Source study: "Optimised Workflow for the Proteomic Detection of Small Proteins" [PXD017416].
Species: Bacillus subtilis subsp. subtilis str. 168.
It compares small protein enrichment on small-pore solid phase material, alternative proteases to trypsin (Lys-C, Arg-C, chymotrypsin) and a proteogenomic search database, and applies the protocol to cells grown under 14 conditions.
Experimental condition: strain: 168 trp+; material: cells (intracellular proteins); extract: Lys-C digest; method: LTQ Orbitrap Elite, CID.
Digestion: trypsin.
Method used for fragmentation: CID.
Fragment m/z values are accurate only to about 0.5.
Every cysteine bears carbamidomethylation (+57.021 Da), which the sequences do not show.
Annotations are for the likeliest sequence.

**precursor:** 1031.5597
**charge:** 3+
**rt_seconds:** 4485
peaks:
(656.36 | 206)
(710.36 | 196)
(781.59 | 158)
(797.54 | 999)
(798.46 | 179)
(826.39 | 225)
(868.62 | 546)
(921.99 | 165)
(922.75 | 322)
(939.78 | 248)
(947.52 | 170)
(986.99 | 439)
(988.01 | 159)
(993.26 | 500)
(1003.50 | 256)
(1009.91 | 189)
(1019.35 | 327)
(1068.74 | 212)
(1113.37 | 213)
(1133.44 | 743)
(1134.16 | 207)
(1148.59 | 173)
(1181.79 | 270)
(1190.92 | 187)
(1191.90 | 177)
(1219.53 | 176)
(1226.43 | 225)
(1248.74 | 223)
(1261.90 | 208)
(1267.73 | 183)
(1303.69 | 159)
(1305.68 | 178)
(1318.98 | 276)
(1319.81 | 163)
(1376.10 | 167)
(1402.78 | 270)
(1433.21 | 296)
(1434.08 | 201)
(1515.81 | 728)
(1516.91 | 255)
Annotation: 797.54 (y7) | 868.62 (y8 +A) | 939.78 (y9 +A) | 1068.74 (y10 +E) | 1181.79 (y11 +I) | 1219.53 (y23^2+) | 656.36 (b6) | 1003.50 (b9 +FAE) | 1402.78 (b13) | 1515.81 (b14 +I) | 1113.37 (b21^2+) | 1148.59 (b22^2+ +A) | 1303.69 (b25^2+ +PNV) | 798.46 (y7 M+1) | 1516.91 (b14 M+1)
Proposed sequence: (+26)-IGMTQVFAENGDLIPVTVIEAAPNVVLQK (prob. 0.35)